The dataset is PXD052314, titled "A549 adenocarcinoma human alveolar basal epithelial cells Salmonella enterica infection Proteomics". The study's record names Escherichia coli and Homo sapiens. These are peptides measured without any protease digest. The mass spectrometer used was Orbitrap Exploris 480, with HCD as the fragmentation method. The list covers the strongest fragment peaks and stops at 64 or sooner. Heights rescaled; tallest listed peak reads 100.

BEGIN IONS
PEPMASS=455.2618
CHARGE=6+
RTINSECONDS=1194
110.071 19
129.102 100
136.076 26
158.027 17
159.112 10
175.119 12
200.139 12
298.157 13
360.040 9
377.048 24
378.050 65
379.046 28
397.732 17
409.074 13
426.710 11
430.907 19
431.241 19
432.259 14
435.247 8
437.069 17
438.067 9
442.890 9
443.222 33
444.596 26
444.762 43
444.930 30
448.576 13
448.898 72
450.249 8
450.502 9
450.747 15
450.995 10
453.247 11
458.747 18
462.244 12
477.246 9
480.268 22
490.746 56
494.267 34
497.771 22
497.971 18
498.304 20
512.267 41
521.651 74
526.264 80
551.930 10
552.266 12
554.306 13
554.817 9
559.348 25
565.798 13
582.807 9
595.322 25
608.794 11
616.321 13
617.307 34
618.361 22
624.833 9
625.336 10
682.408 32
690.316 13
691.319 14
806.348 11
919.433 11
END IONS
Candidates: {"(+42.01)-M(+15.99)HRRGVGAGAIAKKKLAEAKYKER": "99%"}
Modified residues: acetylation on the N-terminus and oxidation on M1
Chemical formula: C118H204N40O32S
Theoretical neutral mass: 2725.5286 Da
Error: -0.5 ppm
Explained intensity: 41%
Bond coverage: 12 of 23
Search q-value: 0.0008
Organism: Homo sapiens
Measured neutral mass: 2725.527 Da
Fragment assignments:
110.07 → immonium H
136.08 → immonium Y
175.12 → y1
397.73 → y6++
432.26 → y3
444.60 → p-CH4SO^6
444.76 → p-CH4SO^6 13C
444.93 → p-CH4SO^6 13C2
453.25 → y7-H2O++
490.75 → b9++
497.77 → y8++
497.97 → y12+++
498.30 → y12+++ 13C
521.65 → y13+++
526.26 → b10++
554.31 → y9++
559.35 → y14+++
582.81 → b11++
595.32 → y4
618.36 → y10++
682.41 → y11++